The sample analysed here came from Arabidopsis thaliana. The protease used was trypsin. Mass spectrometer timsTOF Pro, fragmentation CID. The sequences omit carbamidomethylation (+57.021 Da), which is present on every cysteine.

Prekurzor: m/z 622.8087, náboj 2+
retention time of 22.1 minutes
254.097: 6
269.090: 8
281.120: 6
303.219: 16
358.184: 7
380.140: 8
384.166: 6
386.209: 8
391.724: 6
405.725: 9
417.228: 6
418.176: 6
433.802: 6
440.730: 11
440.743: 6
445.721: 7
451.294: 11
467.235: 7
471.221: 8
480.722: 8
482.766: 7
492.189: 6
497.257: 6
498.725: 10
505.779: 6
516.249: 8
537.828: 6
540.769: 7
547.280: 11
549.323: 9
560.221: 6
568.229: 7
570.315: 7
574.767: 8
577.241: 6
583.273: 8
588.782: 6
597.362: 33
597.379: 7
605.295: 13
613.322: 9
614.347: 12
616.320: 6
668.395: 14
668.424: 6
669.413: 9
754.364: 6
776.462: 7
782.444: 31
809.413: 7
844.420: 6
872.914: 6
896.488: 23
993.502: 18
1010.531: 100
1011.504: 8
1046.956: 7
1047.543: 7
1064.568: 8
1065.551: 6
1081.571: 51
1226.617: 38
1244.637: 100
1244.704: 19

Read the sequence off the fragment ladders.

The precursor sits at m/z 622.8087 with charge 2+, so the neutral mass is 1243.603 Da.

The y ions, taken from the C-terminus, build up from water plus a proton (19.018):
y2 303.219: +284.201 = a gap that could be K + R
y4 597.362: +294.143 = tentatively F + F
y5 668.395: +71.033 = A
y6 782.444: +114.049 = N
y7 896.488: +114.044 = N
y8 1010.531: +114.043 = N
y9 1081.571: +71.040 = A
From the last y ion up to MH+: 163.04 = Y

From these steps alone: YANNNA<gap 294.143><gap 284.201>.

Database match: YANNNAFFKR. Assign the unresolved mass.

FF weighs 294.137, for the gap of 294.143.
KR weighs 284.196, for the gap of 284.201.
The whole peptide comes to 1243.610 Da, against 1243.603 measured.

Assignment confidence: 99%
Peaks accounted for:
303.219,y2
597.362,y4
668.395,y5
782.444,y6
391.724,y6^2+
896.488,y7
1010.531,y8
1081.571,y9
577.241,b5
993.502,y8-NH3
497.257,y8-NH3^2+
560.221,b5-NH3
1244.637,precursor